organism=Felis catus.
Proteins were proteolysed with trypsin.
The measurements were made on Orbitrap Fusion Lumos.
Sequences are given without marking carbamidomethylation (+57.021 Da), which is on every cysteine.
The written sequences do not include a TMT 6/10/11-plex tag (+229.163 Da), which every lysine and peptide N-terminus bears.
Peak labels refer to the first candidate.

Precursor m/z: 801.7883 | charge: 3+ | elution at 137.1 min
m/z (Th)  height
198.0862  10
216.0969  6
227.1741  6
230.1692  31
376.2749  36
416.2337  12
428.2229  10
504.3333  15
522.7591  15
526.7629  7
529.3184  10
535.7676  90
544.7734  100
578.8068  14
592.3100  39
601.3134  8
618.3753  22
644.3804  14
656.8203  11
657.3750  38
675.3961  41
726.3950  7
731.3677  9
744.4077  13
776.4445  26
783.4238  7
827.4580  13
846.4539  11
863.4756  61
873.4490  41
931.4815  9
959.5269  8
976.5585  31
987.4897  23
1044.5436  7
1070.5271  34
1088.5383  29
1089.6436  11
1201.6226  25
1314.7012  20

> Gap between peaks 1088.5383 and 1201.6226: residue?
Peak-to-peak difference 113.0843; matches leucine or isoleucine (L/I), residue mass 113.0841.

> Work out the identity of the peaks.
376.27 = y1; 504.33 = y2; 618.38 = y3; 675.40 = y4; 776.44 = y5; 863.48 = y6; 976.56 = y7; 1089.64 = y8; 416.23 = b2; 529.32 = b3; 657.38 = b4; 744.41 = b5; 873.45 = b6; 987.49 = b7; 1088.54 = b8; 1201.62 = b9; 1314.70 = b10; 846.45 = y6-NH3; 959.53 = y7-NH3; 726.40 = b5-H2O; 1070.53 = b8-H2O; 198.09 = internal-QS-H2O; 216.10 = internal-QS; 227.17 = internal-LL; 230.17 = intact tag

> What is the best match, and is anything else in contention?
ADLQSENTLLILSTGNQK (near certain)

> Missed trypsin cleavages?
None.